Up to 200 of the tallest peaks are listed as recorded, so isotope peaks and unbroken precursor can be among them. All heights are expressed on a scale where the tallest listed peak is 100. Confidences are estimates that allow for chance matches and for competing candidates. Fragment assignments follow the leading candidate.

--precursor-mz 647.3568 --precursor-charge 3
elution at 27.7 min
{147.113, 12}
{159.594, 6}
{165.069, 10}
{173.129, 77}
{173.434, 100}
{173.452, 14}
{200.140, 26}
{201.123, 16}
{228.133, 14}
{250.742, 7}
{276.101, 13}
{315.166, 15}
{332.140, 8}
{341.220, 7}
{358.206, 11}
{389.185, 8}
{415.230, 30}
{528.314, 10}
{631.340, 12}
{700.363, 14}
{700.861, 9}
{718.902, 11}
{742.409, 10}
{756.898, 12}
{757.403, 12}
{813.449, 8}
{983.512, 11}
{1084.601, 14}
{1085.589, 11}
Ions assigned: 147.113 [y(1) +K], 631.340 [y(5)], 1084.601 [y(9)], 700.363 [y(12) 2+ +SNN], 756.898 [y(13) 2+ +L], 813.449 [y(14) 2+ +L], 201.123 [b(2) +SI], 315.166 [b(3) +N], 742.409 [b(7)], 173.129 [a(2)], 341.220 [internal INL], 700.861 [y(12) 2+ M+1], 757.403 [y(13) 2+ M+1]
Candidates:
1. SINLLSNNPDKINQLEK (0.99)
Modified residues: none | Molecular formula: C83H142N24O29 | Precursor error: +5.7 ppm | Intensity explained: 43% | Backbone bonds with an ion: 8 of 16 | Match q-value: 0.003 | From protein: Riboflavin biosynthesis protein RibBA (ribBA, Q186Q4) | Location: 344-360 | Taxon: Clostridioides difficile | Residues whose order the peaks leave open: S1-I2, S6-N7, P9-I12, N13-E16

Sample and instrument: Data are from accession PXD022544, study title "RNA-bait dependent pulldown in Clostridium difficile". Taxonomy: Clostridioides difficile 630. Peptides were produced with trypsin as the protease. Fragmentation by HCD; spectra measured on Orbitrap Fusion.